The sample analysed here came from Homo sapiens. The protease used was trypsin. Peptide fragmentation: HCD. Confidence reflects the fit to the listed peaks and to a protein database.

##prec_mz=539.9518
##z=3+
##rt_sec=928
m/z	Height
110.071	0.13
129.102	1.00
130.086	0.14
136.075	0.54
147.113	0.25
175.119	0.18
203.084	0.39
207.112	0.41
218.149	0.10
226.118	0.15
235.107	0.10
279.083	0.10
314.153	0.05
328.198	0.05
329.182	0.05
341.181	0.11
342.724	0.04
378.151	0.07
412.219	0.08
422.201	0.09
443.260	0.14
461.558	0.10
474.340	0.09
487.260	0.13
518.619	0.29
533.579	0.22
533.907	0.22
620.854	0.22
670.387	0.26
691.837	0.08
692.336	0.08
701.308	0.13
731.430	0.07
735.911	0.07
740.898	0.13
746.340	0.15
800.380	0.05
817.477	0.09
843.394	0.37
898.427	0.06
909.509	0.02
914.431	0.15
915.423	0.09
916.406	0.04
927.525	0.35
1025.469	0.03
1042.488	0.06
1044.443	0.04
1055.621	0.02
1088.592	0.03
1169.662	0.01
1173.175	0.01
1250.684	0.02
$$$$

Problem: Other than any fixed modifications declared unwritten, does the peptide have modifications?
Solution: Yes, it is modified: oxidation on M1.

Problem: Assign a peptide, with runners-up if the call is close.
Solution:
* M(+15.99)MVANKPDKIQQAK (confidence 90%)
* MM(+15.99)VANKPDKIQQAK (confidence 10%)
The doubt is over which residue is modified.

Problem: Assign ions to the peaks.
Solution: {"129.10": "y1-H2O", "130.09": "y1-NH3", "147.11": "y1", "218.15": "y2", "279.08": "b2", "314.15": "b3-CH4SO", "328.20": "y3-H2O", "329.18": "y3-NH3", "341.18": "int(KPD)", "378.15": "b3", "518.62": "p-CH4SO³⁺", "620.85": "y11²⁺", "670.39": "y12²⁺", "692.34": "b12-NH3²⁺", "735.91": "y13²⁺", "909.51": "y8-H2O", "927.53": "y8", "1055.62": "y9", "1169.66": "y10"}

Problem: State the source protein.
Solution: Sorting nexin-2 (SNX2, O60749), residues 434 to 447.

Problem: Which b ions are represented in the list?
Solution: b2 and b3.